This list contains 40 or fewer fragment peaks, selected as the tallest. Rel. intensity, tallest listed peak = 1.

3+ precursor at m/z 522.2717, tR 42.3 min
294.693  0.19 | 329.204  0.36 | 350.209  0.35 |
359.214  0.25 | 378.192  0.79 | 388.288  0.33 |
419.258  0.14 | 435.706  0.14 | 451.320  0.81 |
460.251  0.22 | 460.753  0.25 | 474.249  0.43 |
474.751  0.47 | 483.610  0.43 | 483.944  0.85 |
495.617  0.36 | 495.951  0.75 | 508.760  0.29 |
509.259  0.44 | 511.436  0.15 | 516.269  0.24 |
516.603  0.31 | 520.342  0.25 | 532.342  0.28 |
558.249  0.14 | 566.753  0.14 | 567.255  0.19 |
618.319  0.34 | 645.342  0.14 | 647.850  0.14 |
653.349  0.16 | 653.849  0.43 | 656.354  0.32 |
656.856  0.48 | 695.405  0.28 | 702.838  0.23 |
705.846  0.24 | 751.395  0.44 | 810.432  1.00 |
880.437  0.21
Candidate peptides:
  (+304.21)-NIYDHS(+79.97)K(+304.21) (0.99)
Chemical formula: C54[13C]14H108N13[15N]4O22P | Calculated monoisotopic mass: 1563.7944 Da | Precursor error: -0.7 ppm | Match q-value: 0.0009 | Protein match: Spindle pole body protein, putative (PF3D7_0303500, O97225) | Residues whose order the peaks leave open: none
Marked peaks:
b4: 810.432
y1: 451.320
y3^2+: 378.192
b5^2+ isotope: 474.751
b5^2+: 474.249
y3-H3PO4^2+: 329.204
y2: 618.319
precursor-H2O^3+ isotope: 516.603
b6-H3PO4^2+: 508.760
b2: 532.342
b3: 695.405
y2-H3PO4: 520.342
precursor-H2O^3+: 516.269
y4^2+: 435.706
b1: 419.258

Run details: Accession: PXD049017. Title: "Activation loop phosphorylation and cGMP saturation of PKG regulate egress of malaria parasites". The material is from Plasmodium falciparum 3D7. Sample details: strain: 3D7; material: schizonts; treatment: compound 2 for 2 h then washout for 15 min; extract: phosphopeptides (SMOAC TiO2 and Fe-NTA), high pH reversed-phase fraction; tmt mix: PKG-GFP control, pkg T695A and pkg T695E lines (rapamycin treated), 3 biological x 2 technical replicates; fraction: 4. The protein sample was treated with trypsin for digestion. The fragmentation method was CID, and the measurements were made on Orbitrap Eclipse.